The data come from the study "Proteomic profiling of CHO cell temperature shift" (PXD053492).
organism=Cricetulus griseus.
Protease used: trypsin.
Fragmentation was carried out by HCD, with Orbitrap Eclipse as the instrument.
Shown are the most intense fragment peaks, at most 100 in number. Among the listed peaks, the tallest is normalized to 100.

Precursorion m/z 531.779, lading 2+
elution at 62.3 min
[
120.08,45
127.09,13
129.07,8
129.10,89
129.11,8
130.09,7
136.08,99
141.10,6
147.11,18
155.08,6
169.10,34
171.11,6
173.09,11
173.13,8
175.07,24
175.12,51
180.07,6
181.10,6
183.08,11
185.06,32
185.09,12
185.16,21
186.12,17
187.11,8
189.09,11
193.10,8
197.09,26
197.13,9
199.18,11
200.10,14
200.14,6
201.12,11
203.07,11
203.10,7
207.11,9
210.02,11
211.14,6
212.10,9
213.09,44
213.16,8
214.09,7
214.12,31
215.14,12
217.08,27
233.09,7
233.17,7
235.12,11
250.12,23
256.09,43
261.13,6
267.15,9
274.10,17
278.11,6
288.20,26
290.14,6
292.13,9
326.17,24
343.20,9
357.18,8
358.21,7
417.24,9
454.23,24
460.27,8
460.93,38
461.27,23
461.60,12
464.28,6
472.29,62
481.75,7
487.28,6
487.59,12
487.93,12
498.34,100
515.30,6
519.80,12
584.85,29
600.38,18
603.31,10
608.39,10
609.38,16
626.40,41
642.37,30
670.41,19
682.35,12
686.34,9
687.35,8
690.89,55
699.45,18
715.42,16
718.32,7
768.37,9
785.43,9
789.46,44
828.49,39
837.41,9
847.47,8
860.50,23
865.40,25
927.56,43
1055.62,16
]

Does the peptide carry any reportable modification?
The answer is no.

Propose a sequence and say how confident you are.
- DSAYQPILR (99%)

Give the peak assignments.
{"498.34": "y4", "136.08": "immonium Y", "175.12": "y1", "789.46": "y6", "256.09": "b3-H2O", "626.40": "y5", "185.06": "b2-H2O", "288.20": "y2", "175.07": "a2", "860.50": "y7", "274.10": "b3", "609.38": "y5-NH3", "203.07": "b2", "129.11": "immonium R"}
Another precursor seems to contribute: VNPDLQVEVKPSIR [z=3] - b2 214.12, y4 472.29, y5 600.38, y6 699.45, y7 828.49, y8 927.56, y9 1055.62